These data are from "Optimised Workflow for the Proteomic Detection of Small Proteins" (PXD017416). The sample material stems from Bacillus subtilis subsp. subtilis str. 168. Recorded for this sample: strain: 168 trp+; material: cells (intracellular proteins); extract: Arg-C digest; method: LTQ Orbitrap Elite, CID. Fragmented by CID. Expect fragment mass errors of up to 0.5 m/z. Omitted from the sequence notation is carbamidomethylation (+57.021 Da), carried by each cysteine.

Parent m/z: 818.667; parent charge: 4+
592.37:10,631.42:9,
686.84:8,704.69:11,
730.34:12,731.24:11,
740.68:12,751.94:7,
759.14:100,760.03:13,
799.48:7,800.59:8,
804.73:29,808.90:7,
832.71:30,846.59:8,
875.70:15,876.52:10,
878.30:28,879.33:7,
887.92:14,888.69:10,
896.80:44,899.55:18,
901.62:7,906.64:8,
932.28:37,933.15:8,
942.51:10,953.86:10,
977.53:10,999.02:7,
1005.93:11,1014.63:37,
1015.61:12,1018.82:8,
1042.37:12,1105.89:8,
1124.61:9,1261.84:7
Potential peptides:
1) LDLASYRELEAFAQFGSDLDQATQAKLNR with an M+1 precursor, 55%
2) LDLASYRELEAFAQ[Deamidated]FGSDLDQATQAKLNR, 20%
3) LDLASYRELEAFAQFGSDLDQATQAKLN[Deamidated]R, 5%
From protein: ATP synthase subunit alpha (atpA, P37808); Species: Bacillus subtilis; Observed mass: 3270.639 Da (M+1 peak)
Annotation, assuming the first:
- 759.14: y14 2+
- 896.80: y16 2+
- 932.28: y17 2+
- 832.71: y15 2+
- 804.73: b14 2+
- 878.30: b15 2+
- 740.68: b13 2+
- 730.34: y13 2+
- 1005.93: y18 2+
- 953.86: y25 3+
- 977.53: y26 3+
- 631.42: b11 2+
- 906.64: b16 2+
- 1105.89: y20 2+
- 686.84: y12 2+
- 901.62: y8
- 1261.84: b11